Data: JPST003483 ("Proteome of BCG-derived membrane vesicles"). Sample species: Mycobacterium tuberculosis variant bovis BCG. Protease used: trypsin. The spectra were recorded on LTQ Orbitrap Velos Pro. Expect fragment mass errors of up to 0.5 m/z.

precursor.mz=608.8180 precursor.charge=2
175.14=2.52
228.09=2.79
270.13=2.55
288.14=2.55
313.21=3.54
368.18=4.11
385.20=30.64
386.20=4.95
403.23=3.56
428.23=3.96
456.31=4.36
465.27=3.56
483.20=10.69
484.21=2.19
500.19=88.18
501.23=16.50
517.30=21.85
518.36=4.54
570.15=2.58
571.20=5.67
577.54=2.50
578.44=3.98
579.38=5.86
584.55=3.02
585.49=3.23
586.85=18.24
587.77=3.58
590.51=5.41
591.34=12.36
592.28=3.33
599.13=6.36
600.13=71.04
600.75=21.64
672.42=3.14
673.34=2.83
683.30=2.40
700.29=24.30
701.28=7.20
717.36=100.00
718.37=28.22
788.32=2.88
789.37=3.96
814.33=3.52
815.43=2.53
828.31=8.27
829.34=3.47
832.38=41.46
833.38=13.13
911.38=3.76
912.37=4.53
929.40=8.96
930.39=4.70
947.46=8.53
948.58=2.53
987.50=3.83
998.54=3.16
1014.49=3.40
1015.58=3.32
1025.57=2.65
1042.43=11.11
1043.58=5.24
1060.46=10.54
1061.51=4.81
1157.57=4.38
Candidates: {"RLDDAEQTLR": "99%"}
Mods: none
Precursor mass error: +0.6 ppm
Intensity explained: 82%
Cleavages seen: 9 of 9
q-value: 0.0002
Protein match: Uncharacterized GMC-type oxidoreductase Rv0492c (Rv0492c, P9WMV7)
Residues whose order the peaks leave open: none
Peak identities: y1 +R = 175.14, y2 +L = 288.14, y4 +QT = 517.30, y6 +AE = 717.36, y7 +D = 832.38, y8 +D = 947.46, y9 +L = 1060.46, b3 +RLD = 385.20, b4 +D = 500.19, b5 +A = 571.20, b6 +E = 700.29, b7 +Q = 828.31, b8 +T = 929.40, b9 +L = 1042.43, y7-18 = 814.33, b3-17 = 368.18, b4-17 = 483.20, b6-17 = 683.30, b8-18 = 911.38, b8-17 = 912.37, a9 = 1014.49, prec-18^2 = 600.13, prec-17^2 = 600.75, b3 13C = 386.20, b4-17 13C = 484.21, b4 13C = 501.23, y4 13C = 518.36, b6 13C = 701.28, y6 13C = 718.37, b7 13C = 829.34, y7 13C = 833.38, y8 13C = 948.58, b9 13C = 1043.58, y9 13C = 1061.51